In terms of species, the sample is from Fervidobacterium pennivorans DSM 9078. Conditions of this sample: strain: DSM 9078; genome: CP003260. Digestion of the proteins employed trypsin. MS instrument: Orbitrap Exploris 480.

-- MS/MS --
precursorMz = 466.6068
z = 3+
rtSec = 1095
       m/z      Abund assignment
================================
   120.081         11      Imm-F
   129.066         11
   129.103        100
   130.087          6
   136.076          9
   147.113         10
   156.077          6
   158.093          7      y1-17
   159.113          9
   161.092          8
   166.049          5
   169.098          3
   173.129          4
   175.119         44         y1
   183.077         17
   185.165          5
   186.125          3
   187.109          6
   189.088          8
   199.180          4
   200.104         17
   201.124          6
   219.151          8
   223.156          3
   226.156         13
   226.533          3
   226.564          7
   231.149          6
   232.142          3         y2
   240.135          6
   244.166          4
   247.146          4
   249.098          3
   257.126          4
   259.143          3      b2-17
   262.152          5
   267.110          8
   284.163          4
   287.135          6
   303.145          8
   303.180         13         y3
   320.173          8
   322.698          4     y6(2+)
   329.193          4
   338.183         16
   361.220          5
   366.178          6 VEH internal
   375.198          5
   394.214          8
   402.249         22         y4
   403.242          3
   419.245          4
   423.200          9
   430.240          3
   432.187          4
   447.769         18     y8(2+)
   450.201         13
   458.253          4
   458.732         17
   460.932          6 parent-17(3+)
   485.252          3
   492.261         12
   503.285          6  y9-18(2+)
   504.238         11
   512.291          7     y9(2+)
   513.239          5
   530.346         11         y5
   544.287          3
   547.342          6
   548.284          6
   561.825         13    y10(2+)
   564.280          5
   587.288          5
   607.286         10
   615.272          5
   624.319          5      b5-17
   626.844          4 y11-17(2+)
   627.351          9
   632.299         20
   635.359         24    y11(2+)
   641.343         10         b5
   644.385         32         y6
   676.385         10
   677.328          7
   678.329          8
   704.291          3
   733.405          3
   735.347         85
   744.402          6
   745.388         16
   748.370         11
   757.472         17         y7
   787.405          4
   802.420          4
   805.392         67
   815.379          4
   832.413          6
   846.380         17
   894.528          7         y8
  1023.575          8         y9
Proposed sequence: KFVEHINKVAGR, very strong, 99%
PTMs: none
Mass error: +3.3 ppm
Share of listed intensity explained: 26%
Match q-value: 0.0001
Precursor neutral mass: 1396.799 Da